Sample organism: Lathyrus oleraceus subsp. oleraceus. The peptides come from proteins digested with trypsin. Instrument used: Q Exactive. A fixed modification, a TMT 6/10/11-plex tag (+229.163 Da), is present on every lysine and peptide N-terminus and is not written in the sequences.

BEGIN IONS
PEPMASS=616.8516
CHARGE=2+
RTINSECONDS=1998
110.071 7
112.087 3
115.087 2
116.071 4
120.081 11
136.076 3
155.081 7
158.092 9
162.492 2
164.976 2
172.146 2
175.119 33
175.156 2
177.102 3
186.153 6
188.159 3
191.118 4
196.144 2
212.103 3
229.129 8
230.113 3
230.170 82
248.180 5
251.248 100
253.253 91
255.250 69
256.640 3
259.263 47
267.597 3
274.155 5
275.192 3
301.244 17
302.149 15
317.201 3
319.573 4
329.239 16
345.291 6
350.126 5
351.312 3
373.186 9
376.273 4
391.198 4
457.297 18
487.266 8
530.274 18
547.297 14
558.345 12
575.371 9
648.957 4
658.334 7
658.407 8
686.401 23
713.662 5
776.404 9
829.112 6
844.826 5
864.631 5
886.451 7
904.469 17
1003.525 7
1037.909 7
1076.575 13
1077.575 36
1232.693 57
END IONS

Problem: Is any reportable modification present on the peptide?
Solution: Nope.

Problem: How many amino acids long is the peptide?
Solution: 9 residues in total.

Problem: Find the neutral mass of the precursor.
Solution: It is 1231.689 Da, since (m/z − 1.00728) × 2 gives that value.

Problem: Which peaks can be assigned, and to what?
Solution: 175.119 is y1 | 547.297 is y5 | 274.155 is y5++ | 776.404 is y7 | 904.469 is y8 | 329.239 is b1 | 457.297 is b2 | 558.345 is b3 | 686.401 is b4 | 158.092 is y1-NH3 | 229.129 is y2-NH3 | 530.274 is y5-NH3 | 658.334 is y6-NH3 | 886.451 is y8-H2O | 301.244 is a1 | 658.407 is a4 | 1232.693 is p | 302.149 is int. PGF | 373.186 is int. PGFA | 112.087 is imm. R-NH3 | 120.081 is imm. F | 230.170 is tag ion

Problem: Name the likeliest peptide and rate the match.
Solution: VQTQPGFAR
Confidence: very high